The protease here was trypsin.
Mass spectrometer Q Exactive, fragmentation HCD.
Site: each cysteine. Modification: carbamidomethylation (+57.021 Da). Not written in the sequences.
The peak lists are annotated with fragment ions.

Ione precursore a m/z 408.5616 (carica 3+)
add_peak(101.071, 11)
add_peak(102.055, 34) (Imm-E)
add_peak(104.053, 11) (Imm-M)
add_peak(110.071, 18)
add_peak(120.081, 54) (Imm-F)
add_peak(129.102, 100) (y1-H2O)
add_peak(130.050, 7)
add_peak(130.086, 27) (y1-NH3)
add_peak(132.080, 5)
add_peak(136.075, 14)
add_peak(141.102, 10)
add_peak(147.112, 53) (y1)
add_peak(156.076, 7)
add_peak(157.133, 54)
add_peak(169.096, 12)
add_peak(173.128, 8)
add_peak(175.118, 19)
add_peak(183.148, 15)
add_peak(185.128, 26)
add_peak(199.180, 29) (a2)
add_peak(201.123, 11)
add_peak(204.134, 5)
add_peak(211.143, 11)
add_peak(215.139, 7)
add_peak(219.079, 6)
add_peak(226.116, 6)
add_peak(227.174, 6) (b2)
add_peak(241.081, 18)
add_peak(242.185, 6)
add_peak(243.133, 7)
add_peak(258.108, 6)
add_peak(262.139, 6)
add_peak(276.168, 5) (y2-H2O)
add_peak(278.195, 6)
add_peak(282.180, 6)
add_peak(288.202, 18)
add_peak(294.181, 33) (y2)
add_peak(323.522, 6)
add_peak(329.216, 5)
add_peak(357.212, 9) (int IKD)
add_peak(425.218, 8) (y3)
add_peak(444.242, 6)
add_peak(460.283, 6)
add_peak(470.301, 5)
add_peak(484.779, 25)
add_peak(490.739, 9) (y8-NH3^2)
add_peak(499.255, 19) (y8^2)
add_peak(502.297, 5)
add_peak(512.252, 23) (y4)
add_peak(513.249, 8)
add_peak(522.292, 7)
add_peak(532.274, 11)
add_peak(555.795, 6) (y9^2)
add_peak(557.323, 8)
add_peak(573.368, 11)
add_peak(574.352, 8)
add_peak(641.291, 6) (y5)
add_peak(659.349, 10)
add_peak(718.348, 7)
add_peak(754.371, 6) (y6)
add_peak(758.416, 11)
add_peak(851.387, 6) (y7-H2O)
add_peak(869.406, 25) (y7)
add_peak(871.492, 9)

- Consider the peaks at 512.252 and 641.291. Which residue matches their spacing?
  Observed 129.039, residue mass 129.043, matched to glutamate (E).

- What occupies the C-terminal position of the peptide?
  K = lysine.

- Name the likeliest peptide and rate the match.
  1) LIKDLESMFK: 0.99

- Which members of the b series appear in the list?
  b2.